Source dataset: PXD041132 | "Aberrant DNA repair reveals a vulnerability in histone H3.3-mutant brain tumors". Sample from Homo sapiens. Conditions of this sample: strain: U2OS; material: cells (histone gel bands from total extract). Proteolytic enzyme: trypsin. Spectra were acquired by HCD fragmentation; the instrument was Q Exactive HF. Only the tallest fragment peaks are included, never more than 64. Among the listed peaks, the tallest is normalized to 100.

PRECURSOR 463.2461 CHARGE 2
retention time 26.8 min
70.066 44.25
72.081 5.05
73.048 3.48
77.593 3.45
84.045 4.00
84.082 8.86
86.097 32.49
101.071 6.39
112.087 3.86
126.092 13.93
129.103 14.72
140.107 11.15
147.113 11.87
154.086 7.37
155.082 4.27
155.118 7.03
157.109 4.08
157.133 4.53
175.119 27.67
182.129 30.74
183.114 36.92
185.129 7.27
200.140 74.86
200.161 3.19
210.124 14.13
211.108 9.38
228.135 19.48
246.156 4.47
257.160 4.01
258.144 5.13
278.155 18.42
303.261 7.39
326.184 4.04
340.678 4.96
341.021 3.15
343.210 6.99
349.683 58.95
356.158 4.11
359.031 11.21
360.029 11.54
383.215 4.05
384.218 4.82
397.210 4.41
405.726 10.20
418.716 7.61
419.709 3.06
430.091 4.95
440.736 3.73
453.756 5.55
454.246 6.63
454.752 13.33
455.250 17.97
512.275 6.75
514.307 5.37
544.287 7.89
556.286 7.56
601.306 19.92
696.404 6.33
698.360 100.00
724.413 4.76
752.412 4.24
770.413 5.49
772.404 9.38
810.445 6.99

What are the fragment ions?
175.119: y1 +R
246.156: y2 +A
343.210: y3 +P
544.287: y5 +SN
601.306: y6 +G
698.360: y7 +P
349.683: y7^2
228.135: b2 +QV
157.109: y1-18
326.184: y3-17
340.678: y7-18^2
210.124: b2-18
211.108: b2-17
101.071: a1
200.140: a2
454.246: p-18^2
155.082: int. PG
356.158: int. PGSN
70.066: immonium P
72.081: immonium V
84.045: immonium Q-17
112.087: immonium R-17

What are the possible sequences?
QVPGSNPAR (prob. 0.99)

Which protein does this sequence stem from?
Melanoma-associated antigen 4 (MAGEA4, P43358), residues 261 to 269.

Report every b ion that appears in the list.
b2.